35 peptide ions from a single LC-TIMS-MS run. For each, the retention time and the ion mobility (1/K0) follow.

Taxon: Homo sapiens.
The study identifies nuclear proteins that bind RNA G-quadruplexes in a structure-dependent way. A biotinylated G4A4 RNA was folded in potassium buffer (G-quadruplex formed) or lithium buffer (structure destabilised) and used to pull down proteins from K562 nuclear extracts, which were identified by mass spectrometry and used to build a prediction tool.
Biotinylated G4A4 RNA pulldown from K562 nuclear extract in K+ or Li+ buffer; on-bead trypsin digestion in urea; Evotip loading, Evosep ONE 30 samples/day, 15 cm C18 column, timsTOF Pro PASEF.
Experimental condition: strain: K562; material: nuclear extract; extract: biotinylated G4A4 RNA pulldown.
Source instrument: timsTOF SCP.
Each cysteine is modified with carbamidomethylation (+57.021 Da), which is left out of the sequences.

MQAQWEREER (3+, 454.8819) RT 14.0 min; 1/K0 = 0.730
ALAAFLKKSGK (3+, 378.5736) RT 15.8 min; 1/K0 = 0.709
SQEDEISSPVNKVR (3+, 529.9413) RT 15.2 min; 1/K0 = 0.816
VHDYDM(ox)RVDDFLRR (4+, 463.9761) RT 20.8 min; 1/K0 = 0.750
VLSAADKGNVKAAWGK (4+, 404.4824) RT 15.0 min; 1/K0 = 0.794
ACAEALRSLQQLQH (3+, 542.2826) RT 22.6 min; 1/K0 = 0.788
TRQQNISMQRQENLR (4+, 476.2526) RT 11.2 min; 1/K0 = 0.787
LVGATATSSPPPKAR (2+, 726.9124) RT 9.9 min; 1/K0 = 1.012
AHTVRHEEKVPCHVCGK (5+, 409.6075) RT 6.3 min; 1/K0 = 0.722
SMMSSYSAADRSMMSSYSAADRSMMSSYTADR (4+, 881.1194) RT 30.4 min; 1/K0 = 1.070
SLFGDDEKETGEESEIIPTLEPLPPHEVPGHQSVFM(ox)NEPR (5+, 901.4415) RT 32.3 min; 1/K0 = 1.099
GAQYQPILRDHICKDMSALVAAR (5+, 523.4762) RT 28.6 min; 1/K0 = 0.843
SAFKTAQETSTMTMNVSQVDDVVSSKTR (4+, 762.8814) RT 26.2 min; 1/K0 = 0.995
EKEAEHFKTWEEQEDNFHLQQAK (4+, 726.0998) RT 21.2 min; 1/K0 = 0.922
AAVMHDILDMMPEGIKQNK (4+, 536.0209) RT 32.2 min; 1/K0 = 0.842
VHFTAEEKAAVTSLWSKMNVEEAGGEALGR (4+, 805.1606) RT 35.0 min; 1/K0 = 1.027
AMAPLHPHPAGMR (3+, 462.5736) RT 12.2 min; 1/K0 = 0.822
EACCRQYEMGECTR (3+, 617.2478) RT 12.9 min; 1/K0 = 0.835
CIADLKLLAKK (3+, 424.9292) RT 20.7 min; 1/K0 = 0.722
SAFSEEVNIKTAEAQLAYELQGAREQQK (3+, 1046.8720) RT 36.8 min; 1/K0 = 1.160
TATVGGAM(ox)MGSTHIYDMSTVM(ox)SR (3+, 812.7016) RT 23.5 min; 1/K0 = 1.024
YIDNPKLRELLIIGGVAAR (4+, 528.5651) RT 33.9 min; 1/K0 = 0.813
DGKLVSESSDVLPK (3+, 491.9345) RT 19.2 min; 1/K0 = 0.774
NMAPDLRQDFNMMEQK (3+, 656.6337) RT 29.8 min; 1/K0 = 0.868
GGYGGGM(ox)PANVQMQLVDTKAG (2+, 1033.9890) RT 24.3 min; 1/K0 = 1.135
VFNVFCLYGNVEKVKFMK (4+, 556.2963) RT 38.1 min; 1/K0 = 0.833
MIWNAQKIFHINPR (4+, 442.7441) RT 29.3 min; 1/K0 = 0.767
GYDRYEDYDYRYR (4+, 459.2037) RT 18.4 min; 1/K0 = 0.746
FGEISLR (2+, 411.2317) RT 23.2 min; 1/K0 = 0.755
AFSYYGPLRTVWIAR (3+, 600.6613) RT 34.3 min; 1/K0 = 0.830
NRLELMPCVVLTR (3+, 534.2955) RT 30.1 min; 1/K0 = 0.800
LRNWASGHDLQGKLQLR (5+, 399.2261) RT 20.2 min; 1/K0 = 0.746
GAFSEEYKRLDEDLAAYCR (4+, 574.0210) RT 32.7 min; 1/K0 = 0.807
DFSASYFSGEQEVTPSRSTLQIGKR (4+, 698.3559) RT 26.8 min; 1/K0 = 0.918
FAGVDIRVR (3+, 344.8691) RT 21.3 min; 1/K0 = 0.689